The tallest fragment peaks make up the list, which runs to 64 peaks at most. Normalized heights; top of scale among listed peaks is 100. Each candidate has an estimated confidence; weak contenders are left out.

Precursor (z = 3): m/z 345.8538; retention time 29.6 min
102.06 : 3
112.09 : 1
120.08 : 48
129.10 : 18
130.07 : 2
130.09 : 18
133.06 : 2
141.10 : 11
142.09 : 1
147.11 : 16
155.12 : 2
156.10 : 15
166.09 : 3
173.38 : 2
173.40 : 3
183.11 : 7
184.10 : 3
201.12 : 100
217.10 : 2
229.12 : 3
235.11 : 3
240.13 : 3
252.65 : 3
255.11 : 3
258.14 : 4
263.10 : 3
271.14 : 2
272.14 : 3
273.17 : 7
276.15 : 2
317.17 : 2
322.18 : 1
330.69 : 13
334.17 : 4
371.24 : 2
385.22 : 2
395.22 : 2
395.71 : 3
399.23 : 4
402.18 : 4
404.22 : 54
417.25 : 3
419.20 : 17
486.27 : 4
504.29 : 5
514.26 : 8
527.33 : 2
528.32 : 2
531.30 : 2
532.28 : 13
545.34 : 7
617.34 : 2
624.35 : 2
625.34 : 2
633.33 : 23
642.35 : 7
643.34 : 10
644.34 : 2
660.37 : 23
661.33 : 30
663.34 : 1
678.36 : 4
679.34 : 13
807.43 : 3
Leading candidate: DIFDRLEK (confidence 99%)
Modified residues: none | Elemental formula: C46H74N12O15 | Explained intensity: 68% | Protein match: 6-phosphogluconate dehydrogenase, NADP(+)-dependent, decarboxylating (gndA, A0A0D8FRN7) | Location: 139-146
Peak labels: 147.11 is y1 | 276.15 is y2 | 545.34 is y4 | 273.17 is y4^2 | 660.37 is y5 | 330.69 is y5^2 | 807.43 is y6 | 404.22 is y6^2 | 229.12 is b2 | 129.10 is y1-18 | 130.09 is y1-17 | 258.14 is y2-18 | 527.33 is y4-18 | 528.32 is y4-17 | 642.35 is y5-18 | 643.34 is y5-17 | 322.18 is y5-17^2 | 395.22 is y6-18^2 | 395.71 is y6-17^2 | 201.12 is a2 | 235.11 is internal-FD-28 | 263.10 is internal-FD | 272.14 is internal-DR | 385.22 is internal-DRL | 399.23 is internal-RLE | 419.20 is internal-FDR | 514.26 is internal-DRLE | 102.06 is immonium E | 112.09 is immonium R-17 | 120.08 is immonium F

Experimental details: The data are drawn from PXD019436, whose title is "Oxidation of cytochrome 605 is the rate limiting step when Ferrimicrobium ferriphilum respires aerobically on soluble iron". The specimen is from Ferrimicrobium acidiphilum DSM 19497. Sample details: run type: fraction series; strain: DSM 19497; material: cells; fraction: basic reverse phase fraction 06. Cleavage enzyme: trypsin. Setup: Orbitrap Fusion, HCD.